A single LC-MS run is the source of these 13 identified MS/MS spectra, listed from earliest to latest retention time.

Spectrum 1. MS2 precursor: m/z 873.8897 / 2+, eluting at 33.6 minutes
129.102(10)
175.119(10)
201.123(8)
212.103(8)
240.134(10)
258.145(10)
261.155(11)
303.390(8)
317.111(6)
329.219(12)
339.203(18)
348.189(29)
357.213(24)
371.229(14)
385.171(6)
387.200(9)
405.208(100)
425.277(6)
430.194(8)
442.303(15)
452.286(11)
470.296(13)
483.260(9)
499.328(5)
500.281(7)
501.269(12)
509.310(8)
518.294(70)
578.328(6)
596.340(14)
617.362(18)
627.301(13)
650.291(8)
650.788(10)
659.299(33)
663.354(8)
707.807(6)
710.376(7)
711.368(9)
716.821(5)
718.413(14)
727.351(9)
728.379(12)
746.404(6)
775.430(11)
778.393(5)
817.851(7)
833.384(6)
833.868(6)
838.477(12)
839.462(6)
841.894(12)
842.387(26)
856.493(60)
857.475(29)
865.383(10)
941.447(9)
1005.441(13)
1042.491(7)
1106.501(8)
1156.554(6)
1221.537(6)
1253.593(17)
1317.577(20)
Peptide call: ISDNPNTYDYM[+15.9949]NKR (confidence 99%)
PTMs: oxidation on M11
Precursor mass error: -1.7 ppm
Residues the ladder does not order: I1-S2, D3-N4, P5-N6, Y10-K13
Marked peaks: 175.119 [y(1)] | 201.123 [b(2)] | 430.194 [b(4)] | 627.301 [y(10)-CH4SO^2] | 650.291 [y(10)-H2O^2] | 650.788 [y(10)-NH3^2] | 659.299 [y(10)^2] | 663.354 [y(5)-CH4SO] | 707.807 [y(11)-NH3^2] | 727.351 [y(5)] | 841.894 [p-CH4SO^2] | 842.387 [y(6)] | 865.383 [p-NH3^2] | 941.447 [y(7)-CH4SO] | 1005.441 [y(7)] | 1042.491 [y(8)-CH4SO] | 1106.501 [y(8)] | 1253.593 [y(10)-CH4SO] | 1317.577 [y(10)]

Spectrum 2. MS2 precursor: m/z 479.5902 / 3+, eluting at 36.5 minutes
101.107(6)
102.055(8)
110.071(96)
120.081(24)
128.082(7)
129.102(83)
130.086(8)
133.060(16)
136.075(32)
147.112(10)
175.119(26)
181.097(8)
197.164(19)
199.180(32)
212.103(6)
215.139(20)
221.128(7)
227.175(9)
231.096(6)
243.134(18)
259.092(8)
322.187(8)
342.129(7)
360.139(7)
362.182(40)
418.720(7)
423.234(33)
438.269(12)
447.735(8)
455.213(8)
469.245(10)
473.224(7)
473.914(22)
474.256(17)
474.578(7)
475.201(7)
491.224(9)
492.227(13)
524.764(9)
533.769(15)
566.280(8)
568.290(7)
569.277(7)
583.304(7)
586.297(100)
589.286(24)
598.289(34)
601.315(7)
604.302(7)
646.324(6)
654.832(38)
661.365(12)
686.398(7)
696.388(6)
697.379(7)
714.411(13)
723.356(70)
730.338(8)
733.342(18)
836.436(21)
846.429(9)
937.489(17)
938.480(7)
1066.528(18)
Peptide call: KLEETLHYTFR (confidence 99%)
PTMs: none
Precursor mass error: +2.0 ppm
Residues the ladder does not order: none
Marked peaks: 101.107 [a(1)] | 102.055 [immonium E] | 110.071 [immonium H] | 120.081 [immonium F] | 136.075 [immonium Y] | 175.119 [y(1)] | 215.139 [int TL] | 231.096 [int ET] | 243.134 [int LE] | 259.092 [int EE] | 322.187 [y(2)] | 342.129 [int EET-H2O] | 360.139 [int EET] | 362.182 [y(5)^2] | 418.720 [y(6)^2] | 423.234 [y(3)] | 469.245 [y(7)^2] | 473.224 [int LEET] | 473.914 [p-NH3^3] | 524.764 [y(8)-H2O^2] | 533.769 [y(8)^2] | 568.290 [y(4)-H2O] | 569.277 [y(4)-NH3] | 583.304 [b(5)-H2O] | 586.297 [y(4)] | 589.286 [y(9)-H2O^2] | 598.289 [y(9)^2] | 601.315 [b(5)] | 646.324 [y(10)-NH3^2] | 654.832 [y(10)^2] | 696.388 [b(6)-H2O] | 697.379 [b(6)-NH3] | 723.356 [y(5)] | 836.436 [y(6)] | 937.489 [y(7)] | 1066.528 [y(8)]

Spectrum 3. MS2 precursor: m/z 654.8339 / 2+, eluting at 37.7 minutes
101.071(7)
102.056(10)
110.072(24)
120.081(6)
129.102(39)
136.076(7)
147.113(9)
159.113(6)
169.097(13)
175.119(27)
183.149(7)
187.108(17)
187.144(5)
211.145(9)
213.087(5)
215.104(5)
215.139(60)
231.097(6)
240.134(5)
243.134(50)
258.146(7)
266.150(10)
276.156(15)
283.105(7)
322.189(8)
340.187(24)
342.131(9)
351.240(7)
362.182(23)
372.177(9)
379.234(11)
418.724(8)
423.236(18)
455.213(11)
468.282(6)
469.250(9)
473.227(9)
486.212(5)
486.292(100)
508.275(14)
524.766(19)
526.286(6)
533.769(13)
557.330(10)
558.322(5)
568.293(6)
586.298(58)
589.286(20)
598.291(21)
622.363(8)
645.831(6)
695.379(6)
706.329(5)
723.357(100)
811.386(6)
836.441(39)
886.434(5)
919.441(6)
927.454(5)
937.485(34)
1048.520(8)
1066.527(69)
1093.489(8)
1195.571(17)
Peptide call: LEETLHYTFR (confidence 99%)
PTMs: none
Precursor mass error: +1.7 ppm
Residues the ladder does not order: none
Marked peaks: 102.056 [immonium E] | 110.072 [immonium H] | 120.081 [immonium F] | 136.076 [immonium Y] | 175.119 [y(1)] | 213.087 [int ET-H2O] | 215.139 [a(2)] | 231.097 [int ET] | 243.134 [b(2)] | 322.189 [y(2)] | 362.182 [b(6)^2] | 372.177 [b(3)] | 418.724 [y(6)^2] | 423.236 [y(3)] | 455.213 [b(4)-H2O] | 469.250 [y(7)^2] | 473.227 [b(4)] | 524.766 [y(8)-H2O^2] | 533.769 [y(8)^2] | 568.293 [b(5)-H2O] | 586.298 [b(5)] | 589.286 [y(9)-H2O^2] | 598.291 [y(9)^2] | 645.831 [p-H2O^2] | 706.329 [y(5)-NH3] | 723.357 [b(6)] | 836.441 [y(6)] | 886.434 [b(7)] | 937.485 [y(7)] | 1048.520 [y(8)-H2O] | 1066.527 [y(8)] | 1195.571 [y(9)]

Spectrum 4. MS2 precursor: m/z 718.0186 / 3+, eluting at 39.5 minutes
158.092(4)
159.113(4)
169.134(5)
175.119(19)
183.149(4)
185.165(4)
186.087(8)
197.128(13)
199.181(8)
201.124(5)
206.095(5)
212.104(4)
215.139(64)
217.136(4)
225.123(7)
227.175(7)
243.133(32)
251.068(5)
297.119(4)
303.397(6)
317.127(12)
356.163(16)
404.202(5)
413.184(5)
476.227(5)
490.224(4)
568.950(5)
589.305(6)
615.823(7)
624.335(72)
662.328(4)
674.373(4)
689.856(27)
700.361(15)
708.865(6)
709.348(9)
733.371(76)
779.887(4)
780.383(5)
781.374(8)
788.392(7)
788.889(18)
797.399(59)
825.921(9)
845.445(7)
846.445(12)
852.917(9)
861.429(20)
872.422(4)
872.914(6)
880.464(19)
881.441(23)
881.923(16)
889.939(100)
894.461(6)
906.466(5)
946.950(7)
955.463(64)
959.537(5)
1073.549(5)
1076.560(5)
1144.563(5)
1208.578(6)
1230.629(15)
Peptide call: ELMGQQSMPNRPNYIAFR (confidence 99%)
PTMs: none
Precursor mass error: -0.6 ppm
Residues the ladder does not order: E1-L2, P9-R11, P12-F17
Marked peaks: 158.092 [y(1)-NH3] | 175.119 [y(1)] | 186.087 [int GQ] | 212.104 [int PN] | 215.139 [a(2)] | 225.123 [b(2)-H2O] | 243.133 [b(2)] | 317.127 [int MGQ] | 356.163 [b(3)-H2O] | 413.184 [b(4)-H2O] | 615.823 [y(10)-NH3^2] | 624.335 [y(10)^2] | 689.856 [y(11)^2] | 733.371 [y(12)^2] | 788.392 [y(13)-H2O^2] | 788.889 [y(13)-NH3^2] | 797.399 [y(13)^2] | 852.917 [y(14)-NH3^2] | 861.429 [y(14)^2] | 880.464 [y(7)] | 889.939 [y(15)^2] | 946.950 [y(16)-NH3^2] | 955.463 [y(16)^2] | 1230.629 [y(10)-NH3]

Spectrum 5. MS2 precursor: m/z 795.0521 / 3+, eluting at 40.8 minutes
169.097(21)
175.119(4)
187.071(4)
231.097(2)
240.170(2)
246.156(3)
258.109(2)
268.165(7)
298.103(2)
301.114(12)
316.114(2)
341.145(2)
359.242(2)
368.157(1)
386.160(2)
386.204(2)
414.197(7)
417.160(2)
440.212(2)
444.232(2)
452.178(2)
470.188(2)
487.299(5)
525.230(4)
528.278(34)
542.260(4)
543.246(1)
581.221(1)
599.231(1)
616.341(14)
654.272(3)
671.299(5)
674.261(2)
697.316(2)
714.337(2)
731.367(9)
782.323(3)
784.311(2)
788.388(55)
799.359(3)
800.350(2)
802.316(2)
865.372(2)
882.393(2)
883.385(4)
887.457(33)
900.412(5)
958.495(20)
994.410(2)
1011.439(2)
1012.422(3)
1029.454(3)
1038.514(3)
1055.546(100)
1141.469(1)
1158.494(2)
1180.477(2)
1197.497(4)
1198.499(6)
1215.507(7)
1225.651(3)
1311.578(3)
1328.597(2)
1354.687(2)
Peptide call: DANLQEQTEEGLPAVGDEQLAR (confidence 99%)
PTMs: none
Precursor mass error: +1.9 ppm
Residues the ladder does not order: D1-A2
Marked peaks: 169.097 [int PA] | 175.119 [y(1)] | 187.071 [b(2)] | 231.097 [int TE] | 246.156 [y(2)] | 258.109 [int QE] | 268.165 [int GLP] | 298.103 [int EEG-H2O] | 301.114 [b(3)] | 316.114 [int EEG] | 359.242 [y(3)] | 386.204 [a(4)] | 414.197 [b(4)] | 417.160 [int TEEG] | 440.212 [int PAVGD] | 444.232 [y(8)^2] | 487.299 [y(4)] | 525.230 [b(5)-NH3] | 528.278 [y(10)^2] | 542.260 [b(5)] | 616.341 [y(5)] | 654.272 [b(6)-NH3] | 671.299 [b(6)] | 714.337 [y(6)-NH3] | 731.367 [y(6)] | 788.388 [y(7)] | 799.359 [b(7)] | 882.393 [b(8)-H2O] | 883.385 [b(8)-NH3] | 887.457 [y(8)] | 900.412 [b(8)] | 958.495 [y(9)] | 1011.439 [b(9)-H2O] | 1012.422 [b(9)-NH3] | 1029.454 [b(9)] | 1038.514 [y(10)-NH3] | 1055.546 [y(10)] | 1141.469 [b(10)-NH3] | 1158.494 [b(10)] | 1197.497 [b(11)-H2O] | 1215.507 [b(11)] | 1225.651 [y(12)] | 1311.578 [b(12)-NH3] | 1328.597 [b(12)] | 1354.687 [y(13)]

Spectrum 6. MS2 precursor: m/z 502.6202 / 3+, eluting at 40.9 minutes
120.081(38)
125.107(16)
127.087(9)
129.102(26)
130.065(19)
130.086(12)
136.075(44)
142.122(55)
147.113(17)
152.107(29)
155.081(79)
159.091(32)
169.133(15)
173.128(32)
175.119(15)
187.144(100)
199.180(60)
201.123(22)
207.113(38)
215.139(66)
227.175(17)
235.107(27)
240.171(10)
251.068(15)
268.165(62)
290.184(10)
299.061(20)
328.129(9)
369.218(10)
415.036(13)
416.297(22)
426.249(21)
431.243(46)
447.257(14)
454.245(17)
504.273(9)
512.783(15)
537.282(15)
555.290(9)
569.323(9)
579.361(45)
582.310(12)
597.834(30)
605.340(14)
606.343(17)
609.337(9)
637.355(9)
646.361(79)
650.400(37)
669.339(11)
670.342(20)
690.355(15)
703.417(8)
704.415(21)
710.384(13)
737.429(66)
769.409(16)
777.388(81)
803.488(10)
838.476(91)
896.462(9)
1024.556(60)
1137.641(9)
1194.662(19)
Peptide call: LTPGLWTSAYLRK (confidence 99%)
PTMs: none
Precursor mass error: -0.9 ppm
Residues the ladder does not order: L1-T2, L11-R12
Marked peaks: 127.087 [int PG-CO] | 129.102 [y(1)-H2O] | 130.086 [y(1)-NH3] | 136.075 [immonium Y] | 147.113 [y(1)] | 155.081 [int PG] | 159.091 [immonium W] | 187.144 [a(2)] | 207.113 [int AY-CO] | 215.139 [b(2)] | 235.107 [int AY] | 268.165 [int PGL] | 290.184 [y(4)^2] | 416.297 [y(3)] | 431.243 [y(11)^3] | 454.245 [int PGLW] | 504.273 [y(8)-NH3^2] | 512.783 [y(8)^2] | 555.290 [int PGLWT] | 569.323 [y(9)^2] | 579.361 [y(4)] | 597.834 [y(10)^2] | 637.355 [y(11)-H2O^2] | 646.361 [y(11)^2] | 650.400 [y(5)] | 737.429 [y(6)] | 838.476 [y(7)] | 1024.556 [y(8)] | 1137.641 [y(9)] | 1194.662 [y(10)]

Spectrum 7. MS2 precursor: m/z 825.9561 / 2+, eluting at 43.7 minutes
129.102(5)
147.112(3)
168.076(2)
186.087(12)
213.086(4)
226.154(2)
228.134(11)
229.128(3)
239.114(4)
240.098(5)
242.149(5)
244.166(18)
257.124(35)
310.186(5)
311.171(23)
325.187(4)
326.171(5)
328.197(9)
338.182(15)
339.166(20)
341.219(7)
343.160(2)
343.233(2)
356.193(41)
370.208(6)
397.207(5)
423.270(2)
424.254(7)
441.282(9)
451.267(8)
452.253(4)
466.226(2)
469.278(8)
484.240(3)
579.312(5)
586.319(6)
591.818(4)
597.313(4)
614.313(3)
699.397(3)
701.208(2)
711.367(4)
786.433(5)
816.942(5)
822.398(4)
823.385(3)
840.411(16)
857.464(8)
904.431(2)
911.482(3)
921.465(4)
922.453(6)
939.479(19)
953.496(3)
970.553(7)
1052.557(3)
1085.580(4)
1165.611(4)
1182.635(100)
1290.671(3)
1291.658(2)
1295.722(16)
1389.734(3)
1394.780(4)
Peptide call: QGAVIPDIASLNEVPK (confidence 99%)
PTMs: none
Precursor mass error: -0.7 ppm
Residues the ladder does not order: Q1-G2, N12-E13
Marked peaks: 129.102 [y(1)-H2O] | 147.112 [y(1)] | 168.076 [b(2)-H2O] | 186.087 [b(2)] | 213.086 [int PD] | 226.154 [y(2)-H2O] | 228.134 [int LN] | 229.128 [a(3)] | 239.114 [b(3)-H2O] | 240.098 [b(3)-NH3] | 244.166 [y(2)] | 257.124 [b(3)] | 326.171 [int IPD] | 328.197 [a(4)] | 338.182 [b(4)-H2O] | 339.166 [b(4)-NH3] | 341.219 [int GAVI] | 343.160 [int NEV] | 343.233 [y(3)] | 356.193 [b(4)] | 397.207 [int PDIA] | 441.282 [a(5)] | 451.267 [b(5)-H2O] | 452.253 [b(5)-NH3] | 469.278 [b(5)] | 484.240 [int PDIAS] | 586.319 [y(5)] | 591.818 [y(11)^2] | 699.397 [y(6)] | 786.433 [y(7)] | 816.942 [p-H2O^2] | 857.464 [y(8)] | 970.553 [y(9)] | 1085.580 [y(10)] | 1165.611 [y(11)-NH3] | 1182.635 [y(11)] | 1290.671 [b(13)-H2O] | 1291.658 [b(13)-NH3] | 1295.722 [y(12)] | 1389.734 [b(14)-H2O] | 1394.780 [y(13)]

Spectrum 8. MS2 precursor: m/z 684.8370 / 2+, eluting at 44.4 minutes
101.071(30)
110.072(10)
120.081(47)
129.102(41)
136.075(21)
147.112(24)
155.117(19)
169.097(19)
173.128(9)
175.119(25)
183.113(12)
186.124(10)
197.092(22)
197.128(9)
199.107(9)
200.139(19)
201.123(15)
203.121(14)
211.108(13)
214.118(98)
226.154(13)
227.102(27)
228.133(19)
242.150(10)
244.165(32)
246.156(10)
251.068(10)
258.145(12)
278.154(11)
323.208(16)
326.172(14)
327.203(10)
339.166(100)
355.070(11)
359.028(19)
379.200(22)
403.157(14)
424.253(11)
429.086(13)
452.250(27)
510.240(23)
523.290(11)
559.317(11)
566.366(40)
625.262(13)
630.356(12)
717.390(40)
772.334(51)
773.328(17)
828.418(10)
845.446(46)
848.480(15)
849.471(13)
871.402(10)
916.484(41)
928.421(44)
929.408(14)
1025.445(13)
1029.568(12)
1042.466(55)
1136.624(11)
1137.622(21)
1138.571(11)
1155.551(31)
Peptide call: VNLNGVFDMTMK (confidence 99%)
PTMs: none
Precursor mass error: +1.2 ppm
Residues the ladder does not order: V1-N2
Marked peaks: 120.081 [immonium F] | 129.102 [y(1)-H2O] | 147.112 [y(1)] | 186.124 [a(2)] | 197.092 [b(2)-NH3] | 214.118 [b(2)] | 278.154 [y(2)] | 327.203 [b(3)] | 379.200 [y(3)] | 510.240 [y(4)] | 625.262 [y(5)] | 772.334 [y(6)] | 871.402 [y(7)] | 928.421 [y(8)] | 1025.445 [y(9)-NH3] | 1042.466 [y(9)] | 1155.551 [y(10)]

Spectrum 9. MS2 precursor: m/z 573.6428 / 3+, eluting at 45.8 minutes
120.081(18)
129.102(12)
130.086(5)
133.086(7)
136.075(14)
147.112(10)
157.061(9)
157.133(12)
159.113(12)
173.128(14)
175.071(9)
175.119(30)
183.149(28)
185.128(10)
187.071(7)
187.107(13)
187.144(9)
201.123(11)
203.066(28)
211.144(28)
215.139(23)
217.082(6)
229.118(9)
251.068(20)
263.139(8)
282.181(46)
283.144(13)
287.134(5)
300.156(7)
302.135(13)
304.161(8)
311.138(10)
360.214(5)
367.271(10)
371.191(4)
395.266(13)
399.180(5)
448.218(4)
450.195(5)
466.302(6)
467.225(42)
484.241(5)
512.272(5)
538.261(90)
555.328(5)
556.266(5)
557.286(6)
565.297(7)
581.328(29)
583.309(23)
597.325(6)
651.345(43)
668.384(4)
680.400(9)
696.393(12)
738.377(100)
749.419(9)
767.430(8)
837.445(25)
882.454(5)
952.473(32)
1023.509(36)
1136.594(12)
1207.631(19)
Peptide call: SDVPLAIADVSLAYER (confidence 90%)
PTMs: none
Precursor mass error: +10.4 ppm
Residues the ladder does not order: S1-D2, P4-L5
Marked peaks: 136.075 [immonium Y] | 157.133 [int LA-CO] | 159.113 [int VS-CO] | 173.128 [int SL-CO] | 175.071 [a(2)] | 175.119 [y(1)] | 183.149 [int PL-CO] | 185.128 [int LA] | 187.071 [int AD] | 187.107 [int VS] | 201.123 [int SL] | 203.066 [b(2)] | 211.144 [int PL] | 282.181 [int PLA] | 287.134 [y(2)-NH3] | 300.156 [int IAD] | 302.135 [b(3)] | 304.161 [y(2)] | 371.191 [int AIAD] | 395.266 [int PLAI] | 450.195 [y(3)-NH3] | 466.302 [int PLAIA] | 467.225 [y(3)] | 512.272 [b(5)] | 538.261 [y(4)] | 565.297 [b(6)-H2O] | 581.328 [int PLAIAD] | 583.309 [b(6)] | 651.345 [y(5)] | 696.393 [b(7)] | 738.377 [y(6)] | 749.419 [b(8)-H2O] | 767.430 [b(8)] | 837.445 [y(7)] | 882.454 [b(9)] | 952.473 [y(8)] | 1023.509 [y(9)] | 1136.594 [y(10)] | 1207.631 [y(11)]

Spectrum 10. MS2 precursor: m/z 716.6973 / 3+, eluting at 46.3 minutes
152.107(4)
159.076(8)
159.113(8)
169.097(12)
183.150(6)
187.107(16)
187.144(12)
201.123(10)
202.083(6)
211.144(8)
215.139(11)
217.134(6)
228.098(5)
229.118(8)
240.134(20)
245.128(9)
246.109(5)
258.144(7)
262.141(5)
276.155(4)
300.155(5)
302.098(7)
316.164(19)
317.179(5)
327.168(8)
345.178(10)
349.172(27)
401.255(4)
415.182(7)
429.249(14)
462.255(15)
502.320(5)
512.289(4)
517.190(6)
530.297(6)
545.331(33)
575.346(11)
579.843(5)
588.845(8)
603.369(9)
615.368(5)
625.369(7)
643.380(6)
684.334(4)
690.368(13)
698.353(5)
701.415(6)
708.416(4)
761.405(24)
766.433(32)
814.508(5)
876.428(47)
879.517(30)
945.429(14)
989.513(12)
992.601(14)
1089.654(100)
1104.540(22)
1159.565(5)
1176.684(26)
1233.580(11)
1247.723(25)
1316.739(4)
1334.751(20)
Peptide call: LTPFALSNAEDLDADLISDK (confidence 99%)
PTMs: none
Precursor mass error: +3.1 ppm
Residues the ladder does not order: L1-T2, P3-A5, S7-A9, D19-K20
Marked peaks: 187.144 [a(2)] | 215.139 [b(2)] | 262.141 [y(2)] | 300.155 [int LDA] | 302.098 [int DAD] | 316.164 [int PFA] | 349.172 [y(3)] | 415.182 [int DLDA] | 429.249 [int PFAL] | 462.255 [y(4)] | 512.289 [b(5)-H2O] | 530.297 [b(5)] | 575.346 [y(5)] | 625.369 [b(6)-H2O] | 643.380 [b(6)] | 690.368 [y(6)] | 761.405 [y(7)] | 876.428 [y(8)] | 989.513 [y(9)] | 1104.540 [y(10)] | 1159.565 [b(11)] | 1233.580 [y(11)]

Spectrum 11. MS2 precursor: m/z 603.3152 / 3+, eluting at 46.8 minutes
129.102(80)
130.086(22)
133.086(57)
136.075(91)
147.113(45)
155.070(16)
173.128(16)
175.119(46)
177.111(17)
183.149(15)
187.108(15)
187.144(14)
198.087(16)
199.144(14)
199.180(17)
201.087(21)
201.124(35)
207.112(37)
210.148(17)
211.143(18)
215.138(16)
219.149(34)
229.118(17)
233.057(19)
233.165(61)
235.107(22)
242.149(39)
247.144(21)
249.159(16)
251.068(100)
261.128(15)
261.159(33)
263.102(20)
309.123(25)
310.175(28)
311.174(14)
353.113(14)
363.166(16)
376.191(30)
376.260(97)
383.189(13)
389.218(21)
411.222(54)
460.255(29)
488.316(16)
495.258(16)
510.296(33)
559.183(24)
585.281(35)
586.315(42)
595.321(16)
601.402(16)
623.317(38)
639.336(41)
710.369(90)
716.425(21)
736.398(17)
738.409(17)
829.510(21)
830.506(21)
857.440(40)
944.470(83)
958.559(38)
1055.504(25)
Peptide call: FLQAYLQSFAEVTYK (confidence 99%)
PTMs: none
Precursor mass error: +2.5 ppm
Residues the ladder does not order: F1-L2
Marked peaks: 129.102 [y(1)-H2O] | 130.086 [y(1)-NH3] | 136.075 [immonium Y] | 147.113 [y(1)] | 233.165 [a(2)] | 261.159 [b(2)] | 310.175 [y(2)] | 363.166 [int QAY] | 389.218 [b(3)] | 411.222 [y(3)] | 460.255 [b(4)] | 510.296 [y(4)] | 595.321 [a(5)] | 623.317 [b(5)] | 639.336 [y(5)] | 710.369 [y(6)] | 736.398 [b(6)] | 857.440 [y(7)] | 944.470 [y(8)] | 1055.504 [y(9)-NH3]

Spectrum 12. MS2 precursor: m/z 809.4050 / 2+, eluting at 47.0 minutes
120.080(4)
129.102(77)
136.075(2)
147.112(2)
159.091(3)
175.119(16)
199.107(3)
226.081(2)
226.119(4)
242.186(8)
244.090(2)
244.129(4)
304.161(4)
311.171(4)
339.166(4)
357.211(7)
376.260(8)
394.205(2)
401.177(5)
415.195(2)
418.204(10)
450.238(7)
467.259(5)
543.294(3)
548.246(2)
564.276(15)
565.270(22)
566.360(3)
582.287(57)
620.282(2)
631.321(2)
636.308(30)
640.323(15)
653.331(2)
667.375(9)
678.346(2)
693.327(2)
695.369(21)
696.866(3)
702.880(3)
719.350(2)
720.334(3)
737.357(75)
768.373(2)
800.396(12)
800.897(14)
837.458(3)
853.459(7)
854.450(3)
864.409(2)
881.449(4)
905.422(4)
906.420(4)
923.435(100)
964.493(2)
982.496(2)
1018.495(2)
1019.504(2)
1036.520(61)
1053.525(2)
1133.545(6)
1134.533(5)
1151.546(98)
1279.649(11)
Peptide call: [-17.0265]-QNLKDLWTAFNER (confidence 99%)
PTMs: cyclisation to pyroglutamate on the N-terminus
Precursor mass error: +0.5 ppm
Residues the ladder does not order: Q1-N2
Marked peaks: 120.080 [immonium F] | 159.091 [immonium W] | 175.119 [y(1)] | 226.081 [b(2)] | 242.186 [int LK] | 244.090 [int NE] | 244.129 [int KD] | 304.161 [y(2)] | 311.171 [a(3)] | 339.166 [b(3)] | 357.211 [int LKD] | 401.177 [y(3)-NH3] | 415.195 [int DLW] | 418.204 [y(3)] | 450.238 [b(4)-NH3] | 467.259 [b(4)] | 543.294 [int KDLW] | 548.246 [y(4)-NH3] | 564.276 [b(5)-H2O] | 565.270 [y(4)] | 582.287 [b(5)] | 631.321 [y(10)-H2O^2] | 636.308 [y(5)] | 640.323 [y(10)^2] | 667.375 [a(6)] | 678.346 [b(6)-NH3] | 695.369 [b(6)] | 696.866 [y(11)^2] | 719.350 [y(6)-H2O] | 720.334 [y(6)-NH3] | 737.357 [y(6)] | 800.396 [p-H2O^2] | 800.897 [p-NH3^2] | 853.459 [a(7)] | 881.449 [b(7)] | 905.422 [y(7)-H2O] | 906.420 [y(7)-H2O M+1] | 923.435 [y(7)] | 964.493 [b(8)-H2O] | 982.496 [b(8)] | 1036.520 [y(8)] | 1053.525 [b(9)] | 1133.545 [y(9)-H2O] | 1151.546 [y(9)] | 1279.649 [y(10)]

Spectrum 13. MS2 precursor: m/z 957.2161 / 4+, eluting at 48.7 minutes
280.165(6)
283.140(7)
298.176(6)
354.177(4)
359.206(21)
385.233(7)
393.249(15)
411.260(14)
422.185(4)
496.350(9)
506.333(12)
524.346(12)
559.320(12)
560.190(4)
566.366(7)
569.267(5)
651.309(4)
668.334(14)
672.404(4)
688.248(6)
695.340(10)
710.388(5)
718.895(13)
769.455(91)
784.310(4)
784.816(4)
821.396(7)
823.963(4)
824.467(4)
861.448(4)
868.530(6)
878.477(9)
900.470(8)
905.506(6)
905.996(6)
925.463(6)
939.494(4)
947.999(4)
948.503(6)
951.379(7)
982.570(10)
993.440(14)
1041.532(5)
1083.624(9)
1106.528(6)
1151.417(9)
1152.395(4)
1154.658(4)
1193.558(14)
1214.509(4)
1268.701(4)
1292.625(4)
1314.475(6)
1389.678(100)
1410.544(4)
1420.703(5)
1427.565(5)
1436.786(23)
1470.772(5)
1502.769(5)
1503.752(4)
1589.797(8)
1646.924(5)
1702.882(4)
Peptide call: YDTTEQSLNDYLSGANMLYPIPANATNVPISIPSR (confidence 90%)
PTMs: none
Precursor mass error: -5.6 ppm
Residues the ladder does not order: Y1-L18, P20-I21, P22-A23, S31-I32, P33-R35
Marked peaks: 280.165 [y(5)^2] | 283.140 [int PAN] | 298.176 [int PIS] | 354.177 [int PANA] | 359.206 [y(3)] | 385.233 [y(7)^2] | 411.260 [int PISI] | 559.320 [y(5)] | 569.267 [int PANATN] | 672.404 [y(6)] | 710.388 [y(14)-NH3^2] | 718.895 [y(14)^2] | 769.455 [y(7)] | 823.963 [y(16)^2] | 824.467 [y(16)^2 M+1] | 868.530 [y(8)] | 905.506 [y(17)^2] | 982.570 [y(9)] | 1083.624 [y(10)] | 1154.658 [y(11)] | 1268.701 [y(12)] | 1436.786 [y(14)] | 1646.924 [y(16)]

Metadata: Enzymatic digestion was performed using trypsin. For these measurements the instrument was Orbitrap Fusion and fragmentation was done by HCD.